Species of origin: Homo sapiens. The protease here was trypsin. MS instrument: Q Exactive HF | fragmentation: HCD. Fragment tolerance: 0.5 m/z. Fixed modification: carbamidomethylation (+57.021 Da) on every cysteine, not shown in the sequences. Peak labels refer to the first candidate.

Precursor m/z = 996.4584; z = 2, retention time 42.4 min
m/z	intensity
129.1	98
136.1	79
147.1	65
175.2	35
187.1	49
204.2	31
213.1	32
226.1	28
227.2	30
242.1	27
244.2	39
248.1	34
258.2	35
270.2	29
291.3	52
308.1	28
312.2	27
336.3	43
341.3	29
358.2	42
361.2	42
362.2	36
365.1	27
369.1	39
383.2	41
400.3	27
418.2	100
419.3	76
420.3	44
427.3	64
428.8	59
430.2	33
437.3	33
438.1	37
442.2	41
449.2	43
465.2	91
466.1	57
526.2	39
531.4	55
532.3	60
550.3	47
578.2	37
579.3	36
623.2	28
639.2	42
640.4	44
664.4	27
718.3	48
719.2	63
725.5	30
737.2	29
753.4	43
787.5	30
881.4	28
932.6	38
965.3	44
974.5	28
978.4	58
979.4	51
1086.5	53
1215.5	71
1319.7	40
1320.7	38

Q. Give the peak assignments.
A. y1 at 147.1 | y2 at 204.2 | y3 at 291.3 | y4 at 362.2 | y5 at 449.2 | y7 at 664.4 | y14++ at 725.5 | b2 at 258.2 | b6 at 787.5 | b9 at 1086.5 | b10 at 1215.5 | y1-H2O at 129.1 | b3-H2O at 369.1

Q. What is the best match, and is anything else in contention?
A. EQERDELADEITNSASGK
Estimated probability: 0.98
Could also be: none found

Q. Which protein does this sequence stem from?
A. Myosin-10 (MYH10, P35580), residues 1707 to 1724.

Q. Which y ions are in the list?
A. y1, y2, y3, y4, y5, y7 and y14.